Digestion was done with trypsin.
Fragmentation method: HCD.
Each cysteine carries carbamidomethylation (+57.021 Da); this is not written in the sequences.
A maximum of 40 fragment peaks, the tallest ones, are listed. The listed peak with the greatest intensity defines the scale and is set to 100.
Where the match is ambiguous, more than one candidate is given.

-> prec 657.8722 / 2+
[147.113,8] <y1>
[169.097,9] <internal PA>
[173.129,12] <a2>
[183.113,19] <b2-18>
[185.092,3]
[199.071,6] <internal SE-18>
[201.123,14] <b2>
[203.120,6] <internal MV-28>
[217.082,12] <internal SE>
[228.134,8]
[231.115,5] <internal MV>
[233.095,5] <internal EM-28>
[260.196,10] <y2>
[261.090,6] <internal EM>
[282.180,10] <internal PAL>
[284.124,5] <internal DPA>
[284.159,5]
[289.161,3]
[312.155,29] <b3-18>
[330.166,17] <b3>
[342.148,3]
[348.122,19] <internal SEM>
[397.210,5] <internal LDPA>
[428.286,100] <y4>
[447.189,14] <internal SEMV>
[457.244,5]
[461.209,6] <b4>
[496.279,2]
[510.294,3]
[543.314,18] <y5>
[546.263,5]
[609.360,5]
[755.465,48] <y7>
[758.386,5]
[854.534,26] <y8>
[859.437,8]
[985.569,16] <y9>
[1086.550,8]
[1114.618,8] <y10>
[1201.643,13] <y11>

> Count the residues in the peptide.
It contains 12 residues.

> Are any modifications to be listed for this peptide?
Nope.

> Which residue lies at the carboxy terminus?
K, lysine.

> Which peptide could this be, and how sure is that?
ISEMVVLDPALK, 0.99